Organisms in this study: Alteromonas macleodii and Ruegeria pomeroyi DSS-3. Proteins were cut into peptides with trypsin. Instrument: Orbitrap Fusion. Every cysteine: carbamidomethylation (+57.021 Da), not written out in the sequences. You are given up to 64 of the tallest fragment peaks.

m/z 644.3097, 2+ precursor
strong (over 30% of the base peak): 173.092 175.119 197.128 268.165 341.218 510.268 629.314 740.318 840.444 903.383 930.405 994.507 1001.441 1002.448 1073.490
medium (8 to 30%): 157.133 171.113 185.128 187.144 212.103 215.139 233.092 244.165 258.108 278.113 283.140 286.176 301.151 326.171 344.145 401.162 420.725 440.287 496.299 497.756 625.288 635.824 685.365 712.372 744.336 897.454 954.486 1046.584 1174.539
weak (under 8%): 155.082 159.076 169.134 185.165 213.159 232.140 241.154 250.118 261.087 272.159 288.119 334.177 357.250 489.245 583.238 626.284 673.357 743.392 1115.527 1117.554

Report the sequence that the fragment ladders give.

The precursor, m/z 644.3097 with charge state 2+, has neutral mass 1286.605 Da.

From the C-terminus, the y series, with water plus one proton (19.018) as its origin:
y1 175.119: +156.101 = R
y(n) 510.268: +335.149 = a gap of unknown composition
y(n) 625.288: +115.020 = D
y(n) 740.318: +115.030 = D
y(n) 903.383: +163.065 = Y
y(n) 1002.448: +99.065 = V
y(n) 1073.490: +71.042 = A
y(n) 1174.539: +101.049 = T
Between the last y ion and the whole peptide (MH+): 113.07 = L/I

b ladder, read from the N-terminal end, beginning with a proton (1.007):
b2 215.139: +214.132 = a gap that could be L/I + T
b3 286.176: +71.037 = A

The steps fix LTAVYDD<335.149>R, where a mass stands for residues that they leave open. Mass does not tell L from I, so L stands for either.

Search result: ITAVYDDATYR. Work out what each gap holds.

335.149: ATY, 335.148 by calculation
Peptide mass: 1286.614 Da (calculated).

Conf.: strong
Fragment ions:
  903.383 y7
  1002.448 y8
  197.128 b2-H2O
  268.165 b3-H2O
  1073.490 y9
  175.119 y1
  510.268 y4
  740.318 y6
  286.176 b3
  625.288 y5
  187.144 a2
  215.139 b2
  1174.539 y10
  272.159 TAV internal
  334.177 AVY internal
  288.119 DAT internal
Looks chimeric with: TAIAGEDPNWGR, charge 2, m/z 643.81; its peaks: b2 173.092, y2 232.140, y5 629.314, y6 744.336, y8 930.405, y9 1001.441